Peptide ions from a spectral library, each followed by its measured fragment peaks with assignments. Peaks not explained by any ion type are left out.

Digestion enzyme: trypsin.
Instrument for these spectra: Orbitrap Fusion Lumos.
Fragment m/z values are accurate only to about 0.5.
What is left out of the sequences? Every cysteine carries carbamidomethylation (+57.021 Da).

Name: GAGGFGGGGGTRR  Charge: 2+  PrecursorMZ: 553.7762
    120.1	62 [imm(F)]
    129.0	60 [b2]
    157.0	14 [y1-H2O]
    175.2	62 [y1]
    186.1	59 [b3]
    243.3	28 [b4]
    489.8	73 [y11++]
    525.1	79 [y12++]
    544.9	81 [parent-H2O++]
    546.4	34 [y5]
    618.3	12 [b9]
    660.2	45 [y7]
    675.2	46 [b10]
    717.5	100 [y8]
Chance of being right: 0.99